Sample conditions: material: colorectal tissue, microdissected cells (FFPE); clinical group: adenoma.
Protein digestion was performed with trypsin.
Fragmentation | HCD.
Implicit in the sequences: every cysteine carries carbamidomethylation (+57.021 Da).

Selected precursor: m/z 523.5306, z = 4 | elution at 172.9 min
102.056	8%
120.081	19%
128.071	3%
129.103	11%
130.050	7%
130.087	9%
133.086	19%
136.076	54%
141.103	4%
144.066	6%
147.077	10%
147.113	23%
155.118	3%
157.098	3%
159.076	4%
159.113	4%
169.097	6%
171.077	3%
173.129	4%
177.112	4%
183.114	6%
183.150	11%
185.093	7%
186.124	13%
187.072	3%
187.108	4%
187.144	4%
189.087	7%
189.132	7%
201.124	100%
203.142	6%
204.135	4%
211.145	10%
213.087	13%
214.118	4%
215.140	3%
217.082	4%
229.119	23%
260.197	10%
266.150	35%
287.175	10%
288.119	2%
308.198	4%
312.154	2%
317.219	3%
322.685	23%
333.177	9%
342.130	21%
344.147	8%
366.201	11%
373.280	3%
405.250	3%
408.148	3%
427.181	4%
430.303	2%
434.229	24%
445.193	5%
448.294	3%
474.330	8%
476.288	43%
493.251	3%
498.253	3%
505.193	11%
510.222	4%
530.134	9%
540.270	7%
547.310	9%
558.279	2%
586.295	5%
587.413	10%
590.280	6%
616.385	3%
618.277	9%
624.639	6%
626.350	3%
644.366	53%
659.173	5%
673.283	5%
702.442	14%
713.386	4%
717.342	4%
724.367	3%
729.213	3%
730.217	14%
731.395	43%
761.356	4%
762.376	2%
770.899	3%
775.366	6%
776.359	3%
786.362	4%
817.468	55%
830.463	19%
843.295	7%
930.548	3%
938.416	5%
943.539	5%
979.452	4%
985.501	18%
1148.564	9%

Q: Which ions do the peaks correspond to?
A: 136.076 -> immonium Y, 476.288 -> b5+, 731.395 -> y7+, 266.150 -> internal PPA, 434.229 -> y4+, 322.685 -> y6++, 147.113 -> y1+, 342.130 -> internal PDE, 830.463 -> y8+, 985.501 -> b10+, 129.103 -> y1-H2O+, 366.201 -> y7++, 505.193 -> internal PDEY, 183.150 -> a2+, 211.145 -> b2+, 1148.564 -> b11+, 547.310 -> y5+, 618.277 -> internal PDEYL, 333.177 -> y3+, 130.087 -> y1-NH3+, 102.056 -> immonium E, 673.283 -> internal PAPDEY, 943.539 -> y9+, 717.342 -> internal PDEYLV, 510.222 -> internal PAPDE, 308.198 -> b3+, 713.386 -> y7-H2O+, 498.253 -> internal PITGE, 405.250 -> b4+, 724.367 -> y13++, 448.294 -> a5+, 626.350 -> y6-H2O+, 288.119 -> internal TGE

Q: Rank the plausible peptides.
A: PLPPAPAPDEYLVSPITGEK, probability 0.98

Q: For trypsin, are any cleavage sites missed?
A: No missed sites.

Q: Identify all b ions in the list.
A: b2, b3, b4, b5, b10 and b11.